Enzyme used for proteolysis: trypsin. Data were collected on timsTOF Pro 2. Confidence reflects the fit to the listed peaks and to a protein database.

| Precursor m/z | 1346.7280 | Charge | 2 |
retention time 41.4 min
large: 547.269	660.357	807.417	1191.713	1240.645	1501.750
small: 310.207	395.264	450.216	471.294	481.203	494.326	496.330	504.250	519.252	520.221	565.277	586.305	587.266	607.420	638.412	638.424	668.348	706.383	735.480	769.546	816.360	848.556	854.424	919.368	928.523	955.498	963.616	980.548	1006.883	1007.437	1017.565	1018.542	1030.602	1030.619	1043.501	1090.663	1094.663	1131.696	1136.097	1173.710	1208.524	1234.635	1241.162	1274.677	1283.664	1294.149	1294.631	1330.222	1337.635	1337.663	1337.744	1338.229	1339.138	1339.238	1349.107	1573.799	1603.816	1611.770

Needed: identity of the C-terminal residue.
Lysine, K.

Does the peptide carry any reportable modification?
No modifications to list.

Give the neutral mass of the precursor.
Evaluating 2 × (m/z − 1.00728) gives 2691.441 Da.

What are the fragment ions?
450.22 y4
547.27 y5 +P
660.36 y6 +L
807.42 y7 +F
1017.57 y9 +PI
1501.75 y14
1240.65 y23^2+
310.21 b3 +IVP
494.33 b5 +IA
607.42 b6 +I
735.48 b7 +Q
848.56 b8 +L
1090.66 b10 +NQ
1191.71 b11 +T
1173.71 b11-H2O
1337.74 precursor-H2O^2+
1338.23 precursor-NH3^2+
395.26 int PIAI
471.29 int PIFL

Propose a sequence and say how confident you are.
IVPIAIQLNQTPGESNPIFLPTDSK, confident